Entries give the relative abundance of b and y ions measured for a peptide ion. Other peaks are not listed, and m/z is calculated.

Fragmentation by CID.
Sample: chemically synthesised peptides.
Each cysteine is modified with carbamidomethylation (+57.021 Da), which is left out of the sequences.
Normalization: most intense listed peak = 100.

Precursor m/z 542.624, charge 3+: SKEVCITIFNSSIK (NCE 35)
<pre>
mz[695.372] = 100 y6
mz[409.707] = 39 b7²⁺
mz[466.250] = 36 b8²⁺
mz[808.456] = 33 y7
mz[455.256] = 22 y8²⁺
mz[404.732] = 18 y7²⁺
mz[818.408] = 16 b7
mz[717.360] = 15 b6
mz[348.190] = 13 y6²⁺
mz[740.379] = 12 b13²⁺
mz[216.134] = 12 b2
mz[909.504] = 10 y8
mz[604.276] = 9 b5
mz[359.184] = 8 b6²⁺
mz[548.304] = 8 y5
mz[591.813] = 7 y10²⁺
mz[434.261] = 6 y4
mz[931.492] = 6 b8
mz[444.245] = 5 b4
mz[345.177] = 5 b3
mz[596.805] = 5 b10²⁺
mz[683.837] = 4 b12²⁺
mz[302.642] = 4 b5²⁺
mz[640.321] = 4 b11²⁺
mz[347.229] = 3 y3
mz[260.197] = 2 y2
mz[705.869] = 2 y12²⁺
mz[641.347] = 2 y11²⁺
mz[769.916] = 1 y13²⁺
mz[1022.588] = 1 y9
mz[173.092] = 1 b3²⁺
mz[174.118] = 1 y3²⁺
mz[1192.603] = 1 b10
</pre>

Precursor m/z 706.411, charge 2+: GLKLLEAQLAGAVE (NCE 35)
<pre>
mz[632.885] = 100 b13²⁺
mz[1165.694] = 58 b12
mz[1037.635] = 50 b10
mz[654.419] = 48 b6
mz[966.598] = 42 b9
mz[583.351] = 42 b12²⁺
mz[853.514] = 41 b8
mz[525.376] = 37 b5
mz[559.309] = 33 y6
mz[758.404] = 32 y8
mz[725.456] = 32 b7
mz[887.447] = 30 y9
mz[687.367] = 30 y7
mz[247.129] = 20 y2
mz[446.225] = 16 y5
mz[412.292] = 14 b4
mz[375.187] = 11 y4
mz[1113.615] = 10 y11
mz[1094.657] = 10 b11
mz[299.208] = 9 b3
mz[1264.762] = 7 b13
mz[1000.531] = 7 y10
mz[547.832] = 6 b11²⁺
mz[519.321] = 5 b10²⁺
mz[621.359] = 4 y12²⁺
mz[427.261] = 2 b8²⁺
mz[318.166] = 2 y3
mz[677.901] = 1 y13²⁺
mz[1241.710] = 1 y12
mz[363.231] = 1 b7²⁺
</pre>

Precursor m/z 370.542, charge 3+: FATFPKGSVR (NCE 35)
<pre>
mz[446.256] = 100 y8²⁺
mz[481.775] = 45 y9²⁺
mz[322.198] = 13 y6²⁺
mz[219.113] = 12 b2
mz[395.732] = 6 y7²⁺
mz[418.241] = 4 y4
mz[418.719] = 4 b8²⁺
mz[643.389] = 4 y6
mz[274.187] = 1 y2
mz[546.336] = 1 y5
mz[320.160] = 1 b3
mz[361.219] = 1 y3
mz[346.692] = 1 b6²⁺
mz[175.119] = 1 y1
mz[209.624] = 1 y4²⁺
mz[467.229] = 1 b4
mz[564.282] = 1 b5
mz[468.253] = 1 b9²⁺
mz[790.457] = 1 y7
mz[181.113] = 1 y3²⁺
mz[836.430] = 1 b8
mz[692.377] = 1 b6
mz[375.203] = 1 b7²⁺
mz[137.597] = 1 y2²⁺
</pre>

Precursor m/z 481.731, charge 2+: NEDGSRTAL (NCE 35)
<pre>
mz[719.368] = 100 y7
mz[244.093] = 42 b2
mz[416.141] = 38 b4
mz[416.183] = 38 b8²⁺
mz[604.341] = 31 y6
mz[831.359] = 14 b8
mz[359.120] = 10 b3
mz[460.288] = 10 y4
mz[659.274] = 7 b6
mz[760.322] = 7 b7
mz[424.709] = 6 y8²⁺
mz[380.665] = 6 b7²⁺
mz[547.320] = 6 y5
mz[203.139] = 4 y2
mz[304.187] = 4 y3
mz[503.173] = 3 b5
mz[360.188] = 2 y7²⁺
mz[848.411] = 1 y8
mz[330.141] = 1 b6²⁺
mz[302.674] = 1 y6²⁺
mz[274.164] = 1 y5²⁺
</pre>

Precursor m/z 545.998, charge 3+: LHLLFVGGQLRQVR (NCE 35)
<pre>
mz[693.422] = 100 y12²⁺
mz[636.880] = 39 y11²⁺
mz[251.150] = 19 b2
mz[580.338] = 18 y10²⁺
mz[364.234] = 12 b3
mz[506.804] = 5 y9²⁺
mz[539.824] = 5 b10²⁺
mz[428.759] = 4 y7²⁺
mz[457.270] = 4 y8²⁺
mz[477.318] = 3 b4
mz[624.387] = 2 b5
mz[761.952] = 1 y13²⁺
mz[723.455] = 1 b6
mz[856.511] = 1 y7
mz[731.438] = 1 b13²⁺
mz[780.477] = 1 b7
mz[274.187] = 1 y2
mz[617.875] = 1 b11²⁺
mz[175.119] = 1 y1
mz[402.246] = 1 y3
mz[201.627] = 1 y3²⁺
mz[400.248] = 1 y6²⁺
mz[671.431] = 1 y5
mz[483.282] = 1 b9²⁺
mz[336.219] = 1 y5²⁺
mz[558.347] = 1 y4
mz[419.253] = 1 b8²⁺
mz[837.498] = 1 b8
mz[799.490] = 1 y6
mz[239.163] = 1 b4²⁺
mz[362.231] = 1 b6²⁺
mz[965.557] = 1 b9
mz[913.533] = 1 y8
</pre>

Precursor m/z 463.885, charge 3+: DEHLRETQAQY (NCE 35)
<pre>
mz[604.786] = 100 b10²⁺
mz[540.757] = 24 b9²⁺
mz[182.081] = 17 y1
mz[505.239] = 8 b8²⁺
mz[441.209] = 3 b7²⁺
mz[448.217] = 3 y7²⁺
mz[310.140] = 2 y2
mz[381.177] = 2 y3
mz[390.685] = 2 b6²⁺
mz[382.136] = 1 b3
mz[245.077] = 1 b2
mz[573.289] = 1 y9²⁺
mz[495.220] = 1 b4
mz[326.164] = 1 b5²⁺
mz[637.810] = 1 y10²⁺
mz[651.321] = 1 b5
mz[739.326] = 1 y6
mz[248.114] = 1 b4²⁺
mz[881.411] = 1 b7
mz[1080.507] = 1 b9
mz[1009.470] = 1 b8
</pre>

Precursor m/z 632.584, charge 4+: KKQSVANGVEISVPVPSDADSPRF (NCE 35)
<pre>
mz[768.941] = 100 b15²⁺
mz[496.228] = 44 y9²⁺
mz[670.880] = 34 b13²⁺
mz[479.940] = 12 b14³⁺
mz[621.299] = 9 y5
mz[621.346] = 9 b12²⁺
mz[594.288] = 8 y11²⁺
mz[991.448] = 7 y9
mz[788.084] = 7 b23³⁺
mz[512.963] = 4 b15³⁺
mz[918.497] = 4 b18²⁺
mz[703.699] = 3 b21³⁺
mz[506.272] = 3 y4
mz[674.688] = 3 b20³⁺
mz[577.830] = 3 b11²⁺
mz[574.325] = 2 b17³⁺
mz[692.336] = 2 y6
mz[545.314] = 2 b16³⁺
mz[800.412] = 2 y23³⁺
mz[419.240] = 2 y3
mz[807.363] = 2 y7
mz[860.983] = 2 b17²⁺
mz[447.589] = 1 b13³⁺
mz[447.701] = 1 y8²⁺
mz[808.402] = 1 y15²⁺
mz[521.288] = 1 b10²⁺
mz[719.407] = 1 b14²⁺
mz[894.395] = 1 y8
mz[456.767] = 1 b9²⁺
mz[257.197] = 1 b2
mz[817.467] = 1 b16²⁺
mz[571.356] = 1 b5
mz[756.436] = 1 b7
mz[736.050] = 1 b22³⁺
mz[1011.529] = 1 b20²⁺
mz[643.822] = 1 y12²⁺
mz[687.338] = 1 y13²⁺
mz[1187.569] = 1 y11
mz[414.566] = 1 b12³⁺
mz[472.288] = 1 b4
mz[912.526] = 1 b9
mz[886.447] = 1 y17²⁺
mz[813.458] = 1 b8
mz[385.256] = 1 b3
mz[404.185] = 1 y7²⁺
mz[322.187] = 1 y2
mz[286.182] = 1 b5²⁺
mz[407.233] = 1 b8²⁺
mz[304.847] = 1 b9³⁺
mz[378.722] = 1 b7²⁺
mz[943.468] = 1 y18²⁺
mz[636.346] = 1 b19³⁺
mz[311.153] = 1 y5²⁺
mz[1090.516] = 1 y10
mz[1041.569] = 1 b10
mz[1028.521] = 1 y20²⁺
mz[193.132] = 1 b3²⁺
mz[191.124] = 1 b5³⁺
mz[210.124] = 1 y3²⁺
mz[1072.037] = 1 y21²⁺
mz[1103.571] = 1 b22²⁺
mz[1154.653] = 1 b11
mz[1200.114] = 1 y23²⁺
mz[236.648] = 1 b4²⁺
mz[1340.753] = 1 b13
mz[1373.670] = 1 y13
mz[1241.685] = 1 b12
</pre>

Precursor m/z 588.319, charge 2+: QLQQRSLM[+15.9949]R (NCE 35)
<pre>
mz[522.270] = 100 y4
mz[1001.520] = 95 b8
mz[524.290] = 85 y8²⁺
mz[654.368] = 53 b5
mz[501.263] = 38 b8²⁺
mz[741.400] = 37 b6
mz[854.484] = 34 b7
mz[175.119] = 30 y1
mz[467.748] = 27 y7²⁺
mz[435.238] = 21 y3
mz[370.208] = 19 b3
mz[403.719] = 13 y6²⁺
mz[806.430] = 13 y6
mz[1047.573] = 10 y8
mz[242.150] = 10 b2
mz[261.639] = 10 y4²⁺
mz[371.204] = 9 b6²⁺
mz[322.154] = 6 y2
mz[934.489] = 3 y7
</pre>

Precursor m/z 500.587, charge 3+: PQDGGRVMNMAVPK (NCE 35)
<pre>
mz[637.821] = 100 y12²⁺
mz[701.850] = 79 y13²⁺
mz[579.263] = 67 b11²⁺
mz[628.797] = 53 b12²⁺
mz[244.166] = 45 y2
mz[580.307] = 39 y11²⁺
mz[226.119] = 32 b2
mz[421.203] = 16 b8²⁺
mz[478.224] = 13 b9²⁺
mz[611.290] = 12 b6
mz[341.146] = 11 b3
mz[841.398] = 9 b8
mz[543.745] = 9 b10²⁺
mz[677.324] = 8 b13²⁺
mz[455.188] = 7 b5
mz[659.354] = 7 y6
mz[710.358] = 6 b7
mz[414.271] = 6 y4
mz[330.181] = 5 y6²⁺
mz[343.234] = 5 y3
mz[395.701] = 4 y7²⁺
mz[1159.607] = 4 y11
mz[523.286] = 4 y9²⁺
mz[1157.519] = 3 b11
mz[545.312] = 3 y5
mz[790.395] = 2 y7
mz[147.113] = 2 y1
mz[445.235] = 1 y8²⁺
mz[273.159] = 1 y5²⁺
mz[955.441] = 1 b9
mz[889.463] = 1 y8
mz[172.121] = 1 y3²⁺
</pre>